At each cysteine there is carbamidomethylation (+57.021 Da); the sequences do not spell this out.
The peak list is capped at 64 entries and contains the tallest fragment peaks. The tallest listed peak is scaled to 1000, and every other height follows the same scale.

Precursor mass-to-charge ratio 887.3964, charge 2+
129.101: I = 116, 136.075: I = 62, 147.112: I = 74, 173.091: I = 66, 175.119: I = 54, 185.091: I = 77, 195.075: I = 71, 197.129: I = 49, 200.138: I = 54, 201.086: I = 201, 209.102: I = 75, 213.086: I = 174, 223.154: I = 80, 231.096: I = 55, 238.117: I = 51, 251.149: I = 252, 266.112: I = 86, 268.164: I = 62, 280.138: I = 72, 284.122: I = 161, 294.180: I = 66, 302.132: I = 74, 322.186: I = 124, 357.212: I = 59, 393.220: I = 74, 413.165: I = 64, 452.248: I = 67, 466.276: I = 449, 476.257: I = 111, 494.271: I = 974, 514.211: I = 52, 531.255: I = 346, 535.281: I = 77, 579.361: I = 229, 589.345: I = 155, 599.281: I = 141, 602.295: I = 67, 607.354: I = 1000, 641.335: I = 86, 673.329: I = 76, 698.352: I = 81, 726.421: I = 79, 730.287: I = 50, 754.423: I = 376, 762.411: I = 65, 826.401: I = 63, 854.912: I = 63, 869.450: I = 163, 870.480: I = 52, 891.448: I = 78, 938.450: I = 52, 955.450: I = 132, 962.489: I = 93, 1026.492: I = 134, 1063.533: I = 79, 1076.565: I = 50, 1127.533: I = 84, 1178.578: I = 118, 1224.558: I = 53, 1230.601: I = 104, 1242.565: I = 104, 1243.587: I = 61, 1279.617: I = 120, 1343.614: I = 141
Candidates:
1. ETAETDTAEQVM[Oxidation]ASFK: 99%
Elemental formula: C73H116N18O31S | Monoisotopic mass: 1772.7775 Da | Precursor error: +0.4 ppm | Explained intensity: 28% | Backbone bonds with an ion: 13 of 15 | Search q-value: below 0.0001 | Measured neutral mass: 1772.778 Da | Order not shown by the fragments: E1-T2, A13-S14
Labelled peaks: 129.101 (y1-18); 147.112 (y1); 213.086 (b2-18); 231.096 (b2); 284.122 (b3-18); 294.180 (y2); 302.132 (b3); 413.165 (b4-18); 452.248 (y4); 514.211 (b5-18); 535.281 (y5-64); 599.281 (y5); 698.352 (y6); 730.287 (b7-18); 762.411 (y7-64); 826.401 (y7); 891.448 (y8-64); 955.450 (y8); 962.489 (y9-64); 1026.492 (y9); 1063.533 (y10-64); 1127.533 (y10); 1224.558 (y11-18); 1242.565 (y11); 1279.617 (y12-64); 1343.614 (y12)

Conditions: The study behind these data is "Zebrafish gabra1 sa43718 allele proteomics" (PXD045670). Organism(s): Danio rerio. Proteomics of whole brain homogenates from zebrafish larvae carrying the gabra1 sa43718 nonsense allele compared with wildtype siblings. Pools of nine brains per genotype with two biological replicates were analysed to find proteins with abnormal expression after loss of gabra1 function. Recorded for this sample: material: whole brain homogenate. The proteins had been digested by trypsin. Instrument used: Q Exactive.